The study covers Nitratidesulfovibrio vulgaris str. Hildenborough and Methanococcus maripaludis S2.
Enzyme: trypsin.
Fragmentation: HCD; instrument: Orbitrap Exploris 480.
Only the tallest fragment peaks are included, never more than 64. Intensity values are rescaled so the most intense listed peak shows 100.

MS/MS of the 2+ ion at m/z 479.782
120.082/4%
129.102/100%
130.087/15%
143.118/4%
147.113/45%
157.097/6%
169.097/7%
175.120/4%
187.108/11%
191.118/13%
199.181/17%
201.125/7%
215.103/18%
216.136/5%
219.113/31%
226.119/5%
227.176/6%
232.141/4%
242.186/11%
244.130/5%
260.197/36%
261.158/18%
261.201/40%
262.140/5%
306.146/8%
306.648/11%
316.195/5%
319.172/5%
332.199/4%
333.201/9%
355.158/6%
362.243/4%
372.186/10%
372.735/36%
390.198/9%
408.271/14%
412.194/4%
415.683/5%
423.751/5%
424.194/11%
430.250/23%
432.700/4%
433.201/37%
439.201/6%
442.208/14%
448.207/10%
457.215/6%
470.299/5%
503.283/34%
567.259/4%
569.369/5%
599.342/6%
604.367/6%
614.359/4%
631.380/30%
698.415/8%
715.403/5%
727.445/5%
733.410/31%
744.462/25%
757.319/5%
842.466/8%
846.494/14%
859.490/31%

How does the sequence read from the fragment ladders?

The 2+ precursor at m/z 479.782 corresponds to a neutral mass of 957.549 Da.

y ladder (C-terminus first), start = water + proton (19.018):
y1 147.113: +128.095 = K
y2 261.158: +114.045 = N
y3 390.198: +129.040 = E
y4 503.283: +113.085 = L/I
y5 631.380: +128.097 = K
y6 744.462: +113.082 = L/I
y7 859.490: +115.028 = D
Intact peptide (MH+) less the final y ion: 99.07 = V

With a proton (1.007) as the starting point, the b ladder from the N-terminus reads:
b2 215.103: +214.096 = a gap consistent with D + V
b ion 569.369: +354.266 = an open gap
b ion 698.415: +129.046 = E
The last b ion falls 242.13 short of MH+ minus water, which corresponds to a gap consistent with E + L/I, or K + N

The matched sequence, VDLKIENK, has a theoretical mass of 957.549 Da. Note that the steps do not separate L from I.

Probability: 0.99
Peak assignments:
mz,ion
129.10,y1-H2O
130.09,y1-NH3
147.11,y1
187.11,a2
215.10,b2
244.13,y2-NH3
261.16,y2
316.20,y5^2+
372.19,y3-H2O
372.74,y6^2+
390.20,y3
430.25,y7^2+
470.30,internal DLKI
503.28,y4
569.37,b5
631.38,y5
698.42,b6
744.46,y6
842.47,y7-NH3
859.49,y7